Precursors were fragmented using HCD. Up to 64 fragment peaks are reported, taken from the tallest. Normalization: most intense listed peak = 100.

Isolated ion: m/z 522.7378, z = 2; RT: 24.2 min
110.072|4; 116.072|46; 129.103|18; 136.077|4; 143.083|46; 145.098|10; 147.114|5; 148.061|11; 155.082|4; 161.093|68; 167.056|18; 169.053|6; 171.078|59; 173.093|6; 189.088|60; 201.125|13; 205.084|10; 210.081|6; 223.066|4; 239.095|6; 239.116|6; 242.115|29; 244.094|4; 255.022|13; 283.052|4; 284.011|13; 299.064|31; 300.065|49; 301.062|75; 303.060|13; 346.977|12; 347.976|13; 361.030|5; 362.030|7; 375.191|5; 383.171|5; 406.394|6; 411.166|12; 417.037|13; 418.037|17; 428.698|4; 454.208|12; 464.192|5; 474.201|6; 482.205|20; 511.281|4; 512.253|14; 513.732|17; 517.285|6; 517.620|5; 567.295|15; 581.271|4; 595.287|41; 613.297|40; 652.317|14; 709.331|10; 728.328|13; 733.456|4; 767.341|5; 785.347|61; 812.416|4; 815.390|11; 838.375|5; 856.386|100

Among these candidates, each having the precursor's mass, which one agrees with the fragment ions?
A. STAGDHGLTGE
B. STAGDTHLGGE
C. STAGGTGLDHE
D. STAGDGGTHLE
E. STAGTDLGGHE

Option B. The b and y ion matches total 8 for A, 10 for B, 6 for C, 7 for D and 7 for E.

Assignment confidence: almost certain
Explained peaks:
mz,ion
148.061,y1
205.084,y2
375.191,y4
512.253,y5
613.297,y6
728.328,y7
785.347,y8
856.386,y9
428.698,y9(2+)
189.088,b2
244.094,y3-H2O
595.287,y6-H2O
767.341,y8-H2O
838.375,y9-H2O
171.078,b2-H2O
242.115,b3-H2O
161.093,a2
513.732,parent-H2O(2+)
145.098,internal-TA-CO
155.082,internal-TA-H2O
173.093,internal-TA
239.116,internal-TH
411.166,internal-GDTH
110.072,immonium H